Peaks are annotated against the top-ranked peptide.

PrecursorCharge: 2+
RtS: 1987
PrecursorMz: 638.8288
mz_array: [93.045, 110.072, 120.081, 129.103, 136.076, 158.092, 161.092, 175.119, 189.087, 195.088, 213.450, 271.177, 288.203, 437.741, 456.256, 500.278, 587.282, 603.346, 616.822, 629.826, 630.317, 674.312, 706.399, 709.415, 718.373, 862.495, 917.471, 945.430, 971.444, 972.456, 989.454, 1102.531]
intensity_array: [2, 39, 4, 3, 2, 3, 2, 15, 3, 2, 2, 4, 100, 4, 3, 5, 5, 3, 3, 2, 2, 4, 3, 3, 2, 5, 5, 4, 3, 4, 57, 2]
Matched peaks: 175.119 [y_1]; 288.203 [y_2]; 603.346 [y_5]; 718.373 [y_6]; 437.741 [y_7++]; 189.087 [b_2]; 674.312 [b_6]; 989.454 [b_9]; 1102.531 [b_10]; 158.092 [y_1-NH3]; 271.177 [y_2-NH3]; 971.444 [b_9-H2O]; 161.092 [a_2]; 629.826 [parent-H2O++]; 630.317 [parent-NH3++]
What it could be:
#1 TSVDRDISDIR (99%)
Formula: C51H89N17O21
Theoretical neutral mass: 1275.6419 Da
Share of listed intensity explained: 69%
Cleavages seen: 6 of 10
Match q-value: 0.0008
Protein: C-type lectin domain-containing protein (DPMN_160542, A0A9D4ENN9)
Taxon: Dreissena polymorpha
Neutral mass: 1275.643 Da
Residues whose order the peaks leave open: T1-S2, V3-D4, I7-D9

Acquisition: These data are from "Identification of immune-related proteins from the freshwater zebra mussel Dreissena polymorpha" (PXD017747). Biological source: Dreissena polymorpha. Enzyme used for proteolysis: trypsin. Tandem mass spectra were obtained on Q Exactive HF.